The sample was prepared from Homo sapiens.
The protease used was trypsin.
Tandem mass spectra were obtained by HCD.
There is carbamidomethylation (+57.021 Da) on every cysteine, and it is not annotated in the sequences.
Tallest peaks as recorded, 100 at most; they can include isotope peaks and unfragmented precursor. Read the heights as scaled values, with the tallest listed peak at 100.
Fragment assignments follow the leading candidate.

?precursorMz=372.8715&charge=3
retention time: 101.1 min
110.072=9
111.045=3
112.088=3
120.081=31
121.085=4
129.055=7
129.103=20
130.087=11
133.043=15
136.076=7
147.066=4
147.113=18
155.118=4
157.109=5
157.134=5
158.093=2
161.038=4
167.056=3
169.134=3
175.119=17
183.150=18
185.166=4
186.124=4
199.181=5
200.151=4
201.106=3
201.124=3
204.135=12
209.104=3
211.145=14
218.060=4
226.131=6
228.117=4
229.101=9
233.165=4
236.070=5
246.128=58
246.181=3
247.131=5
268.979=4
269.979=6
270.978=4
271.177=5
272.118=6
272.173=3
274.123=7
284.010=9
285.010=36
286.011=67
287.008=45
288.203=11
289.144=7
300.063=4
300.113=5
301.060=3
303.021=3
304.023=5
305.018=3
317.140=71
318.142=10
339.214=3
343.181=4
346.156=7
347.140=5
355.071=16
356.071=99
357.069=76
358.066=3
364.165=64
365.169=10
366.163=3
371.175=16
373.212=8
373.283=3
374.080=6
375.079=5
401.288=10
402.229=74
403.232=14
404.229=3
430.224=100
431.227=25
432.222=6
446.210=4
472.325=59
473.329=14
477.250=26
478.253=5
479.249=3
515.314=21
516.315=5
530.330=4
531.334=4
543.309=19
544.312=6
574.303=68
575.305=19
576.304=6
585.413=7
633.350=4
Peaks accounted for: 112.088 immonium R-NH3 | 129.103 y1-H2O | 130.087 y1-NH3 | 133.043 immonium C(cam) | 147.113 y1 | 186.124 y2-H2O | 204.135 y2 | 289.144 a2 | 300.113 b2-NH3 | 317.140 b2 | 318.142 b2 M+1 | 346.156 y3-H2O | 347.140 y3-NH3 | 364.165 y3 | 365.169 y3 M+1 | 371.175 internal PLC | 402.229 a3 | 403.232 a3 M+1 | 430.224 b3 | 431.227 b3 M+1 | 477.250 y4 | 478.253 y4 M+1 | 515.314 a4 | 516.315 a4 M+1 | 543.309 b4 | 544.312 b4 M+1 | 574.303 y5 | 575.305 y5 M+1 | 576.304 y5 M+2
First choice: RCLLPLCGK
Conf.: near certain, 99%
Molecular formula: C47H85N15O12S2 | Explained intensity: 45% | From protein: Histone-lysine N-methyltransferase, H3 lysine-36 specific (NSD1, Q96L73) | Precursor neutral mass: 1115.593 Da